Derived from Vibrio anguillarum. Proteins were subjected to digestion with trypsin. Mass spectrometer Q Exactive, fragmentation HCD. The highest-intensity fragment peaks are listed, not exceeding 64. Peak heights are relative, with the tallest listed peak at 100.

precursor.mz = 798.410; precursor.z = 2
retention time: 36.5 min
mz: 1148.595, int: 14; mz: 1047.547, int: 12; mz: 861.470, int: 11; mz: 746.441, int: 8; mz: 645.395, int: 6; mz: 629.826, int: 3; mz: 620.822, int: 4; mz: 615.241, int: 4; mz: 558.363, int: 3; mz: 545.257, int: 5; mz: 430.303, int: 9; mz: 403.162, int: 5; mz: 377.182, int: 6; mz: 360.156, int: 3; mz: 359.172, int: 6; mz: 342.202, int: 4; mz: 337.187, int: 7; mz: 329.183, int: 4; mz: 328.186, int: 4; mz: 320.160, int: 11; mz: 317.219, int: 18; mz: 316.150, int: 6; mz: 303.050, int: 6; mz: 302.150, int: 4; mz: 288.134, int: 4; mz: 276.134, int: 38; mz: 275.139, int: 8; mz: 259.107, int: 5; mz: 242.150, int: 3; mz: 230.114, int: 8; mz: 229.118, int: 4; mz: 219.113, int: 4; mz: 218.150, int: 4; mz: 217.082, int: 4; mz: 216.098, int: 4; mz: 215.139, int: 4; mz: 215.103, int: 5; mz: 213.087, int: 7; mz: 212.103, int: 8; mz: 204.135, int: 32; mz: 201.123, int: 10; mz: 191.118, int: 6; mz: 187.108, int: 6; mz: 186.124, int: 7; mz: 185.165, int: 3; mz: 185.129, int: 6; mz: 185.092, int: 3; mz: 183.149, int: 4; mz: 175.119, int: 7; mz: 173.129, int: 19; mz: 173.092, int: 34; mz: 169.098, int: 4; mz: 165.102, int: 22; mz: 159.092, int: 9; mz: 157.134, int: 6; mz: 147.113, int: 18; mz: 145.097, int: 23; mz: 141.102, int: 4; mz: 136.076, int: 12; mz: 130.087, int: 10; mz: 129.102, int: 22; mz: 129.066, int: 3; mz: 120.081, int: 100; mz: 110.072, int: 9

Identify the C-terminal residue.
K, that is, lysine.

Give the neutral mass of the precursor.
1594.805 Da, where the mass equals 2 times (m/z − 1.00728).

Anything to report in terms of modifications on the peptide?
The answer is no.

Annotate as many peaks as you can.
{"120.081": "immonium F", "129.102": "y1-18", "130.087": "y1-17", "145.097": "a2", "147.113": "y1", "159.092": "immonium W", "173.092": "b2", "186.124": "y2-18", "187.108": "y2-17", "191.118": "internal AF-28", "204.135": "y2", "212.103": "internal QT-18", "216.098": "internal SQ", "217.082": "internal DT", "219.113": "internal AF", "230.114": "internal QT", "242.150": "internal QL", "276.134": "internal FQ", "288.134": "internal TW", "302.150": "b3-18", "317.219": "y3", "320.160": "b3", "329.183": "internal SQL", "359.172": "internal FQT-18", "377.182": "internal FQT", "403.162": "internal TWD", "430.303": "y4", "558.363": "y5", "629.826": "y11-18^2+", "645.395": "y6", "746.441": "y7", "861.470": "y8", "1047.547": "y9", "1148.595": "y10"}

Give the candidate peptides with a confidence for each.
TAFQTWDTSQLLGK (prob. 0.99)

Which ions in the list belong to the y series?
y1, y2, y3, y4, y5, y6, y7, y8, y9 and y10.

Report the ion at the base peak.
m/z 120.081 corresponds to immonium F, i.e. the immonium ion of phenylalanine.

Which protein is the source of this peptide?
YtfJ family protein (DYL72_05365, A0A289GD20), residues 66 to 79 (not unique: other genes encoding it, 3).

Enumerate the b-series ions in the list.
b2 and b3.